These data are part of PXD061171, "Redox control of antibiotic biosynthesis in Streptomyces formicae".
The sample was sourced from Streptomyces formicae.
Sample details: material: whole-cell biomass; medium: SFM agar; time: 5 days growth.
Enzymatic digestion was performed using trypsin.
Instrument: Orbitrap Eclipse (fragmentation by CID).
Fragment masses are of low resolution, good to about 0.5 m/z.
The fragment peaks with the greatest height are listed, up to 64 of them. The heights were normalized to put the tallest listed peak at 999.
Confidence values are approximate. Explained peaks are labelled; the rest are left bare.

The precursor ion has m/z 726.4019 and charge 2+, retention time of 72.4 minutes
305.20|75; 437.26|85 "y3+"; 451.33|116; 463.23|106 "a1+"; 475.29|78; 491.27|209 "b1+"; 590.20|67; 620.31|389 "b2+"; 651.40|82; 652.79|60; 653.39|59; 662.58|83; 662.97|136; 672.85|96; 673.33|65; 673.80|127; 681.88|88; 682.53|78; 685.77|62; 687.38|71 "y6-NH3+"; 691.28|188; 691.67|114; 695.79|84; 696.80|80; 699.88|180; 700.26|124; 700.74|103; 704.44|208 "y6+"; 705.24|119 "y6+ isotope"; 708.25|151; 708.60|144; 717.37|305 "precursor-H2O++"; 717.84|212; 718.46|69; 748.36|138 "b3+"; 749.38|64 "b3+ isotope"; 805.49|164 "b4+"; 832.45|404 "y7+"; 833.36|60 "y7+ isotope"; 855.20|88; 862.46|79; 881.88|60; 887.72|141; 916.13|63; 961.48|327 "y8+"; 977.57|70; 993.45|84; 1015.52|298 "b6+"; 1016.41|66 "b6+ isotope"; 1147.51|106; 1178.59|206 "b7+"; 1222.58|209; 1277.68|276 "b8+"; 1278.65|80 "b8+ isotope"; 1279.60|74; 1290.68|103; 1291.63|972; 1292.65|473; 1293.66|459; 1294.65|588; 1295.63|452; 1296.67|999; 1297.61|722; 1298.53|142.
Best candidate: (tmtpro)-WEQGPLYVR
Confidence: confident, 99%
Alternative assignments: none
Monoisotopic mass: 1450.7893 Da | Precursor error: -0.1 ppm | Share of listed intensity explained: 29% | Cleavages seen: 7 of 8 | Residues the ladder does not order: P5-L6